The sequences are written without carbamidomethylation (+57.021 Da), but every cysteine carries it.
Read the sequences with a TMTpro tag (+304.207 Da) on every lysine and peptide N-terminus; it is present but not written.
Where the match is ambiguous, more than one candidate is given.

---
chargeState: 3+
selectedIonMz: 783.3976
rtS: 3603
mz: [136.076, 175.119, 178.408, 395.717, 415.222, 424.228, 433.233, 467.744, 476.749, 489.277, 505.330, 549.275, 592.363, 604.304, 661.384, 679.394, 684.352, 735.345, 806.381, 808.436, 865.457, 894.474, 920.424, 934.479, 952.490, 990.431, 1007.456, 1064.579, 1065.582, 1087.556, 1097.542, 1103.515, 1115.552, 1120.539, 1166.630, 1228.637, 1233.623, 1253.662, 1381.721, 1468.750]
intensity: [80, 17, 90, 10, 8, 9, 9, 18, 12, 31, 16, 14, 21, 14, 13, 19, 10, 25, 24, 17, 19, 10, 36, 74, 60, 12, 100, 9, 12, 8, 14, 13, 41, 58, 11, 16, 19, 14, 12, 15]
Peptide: SLSSEGSYLLSNAMDNTVR
Probability correct: 0.99
Modifications: only the fixed ones | Molecular formula: C92[13C]7H163N25[15N]2O36S | Intensity explained: 74% | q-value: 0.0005 | From protein: U5 small nuclear ribonucleoprotein 40 kDa protein (SNRNP40, Q96DI7) | Organism: Homo sapiens | Termini: one end was not made by the enzyme | Stretches of unproven order: S1-L2, N16-V18
Peak annotations:
ion	m/z
y9	1007.456
imm Y	136.076
b7-H2O	934.479
b7	952.490
y10	1120.539
b8	1115.552
y8	920.424
y4	489.277
y6	735.345
y7	806.381
b3	592.363
y11	1233.623
b6	865.457
b4	679.394
b5	808.436
y1	175.119
b9	1228.637
b2	505.330
b8-H2O	1097.542
y5	604.304
b4-H2O	661.384
y10-NH3	1103.515
y9-NH3	990.431
a8	1087.556

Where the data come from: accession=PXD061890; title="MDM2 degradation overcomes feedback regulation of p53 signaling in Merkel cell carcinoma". The specimen is from Homo sapiens. Proteolytic enzyme: trypsin. For these measurements the instrument was Orbitrap Fusion Lumos and fragmentation was done by HCD.